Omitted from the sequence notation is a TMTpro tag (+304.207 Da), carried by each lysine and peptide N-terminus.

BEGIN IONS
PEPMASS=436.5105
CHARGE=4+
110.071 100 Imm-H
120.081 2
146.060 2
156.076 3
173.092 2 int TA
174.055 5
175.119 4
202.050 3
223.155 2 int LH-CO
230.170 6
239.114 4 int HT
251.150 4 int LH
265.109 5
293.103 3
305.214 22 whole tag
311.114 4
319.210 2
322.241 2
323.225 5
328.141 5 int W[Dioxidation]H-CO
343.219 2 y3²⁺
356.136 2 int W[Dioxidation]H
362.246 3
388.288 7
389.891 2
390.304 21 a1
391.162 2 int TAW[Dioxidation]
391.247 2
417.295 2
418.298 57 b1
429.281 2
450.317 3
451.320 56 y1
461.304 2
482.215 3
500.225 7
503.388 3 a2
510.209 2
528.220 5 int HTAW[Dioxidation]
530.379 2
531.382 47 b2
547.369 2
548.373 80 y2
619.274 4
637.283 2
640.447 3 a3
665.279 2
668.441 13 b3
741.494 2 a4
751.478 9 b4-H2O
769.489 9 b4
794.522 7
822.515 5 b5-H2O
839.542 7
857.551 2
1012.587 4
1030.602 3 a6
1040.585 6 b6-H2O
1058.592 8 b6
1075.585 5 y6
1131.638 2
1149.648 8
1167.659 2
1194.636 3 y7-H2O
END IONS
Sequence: ILHTAW[Dioxidation]HPK [90%]
Mods: dioxidation on W6 | Theoretical neutral mass: 1742.0125 Da | Explained intensity: 79% | Cleavages seen: 7 of 8 | Source protein: Serine/threonine-protein phosphatase 2A 55 kDa regulatory subunit B alpha isoform (Ppp2r2a, Q6P1F6) | Organism: Mus musculus

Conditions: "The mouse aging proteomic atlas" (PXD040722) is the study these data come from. The specimen is from Mus musculus. The sample: strain: C57BL/6J; genotype: wild type; mixed in run: ages 6, 15, 24 and 30 months. Enzyme: trypsin. Instrument of acquisition: Orbitrap Fusion Lumos.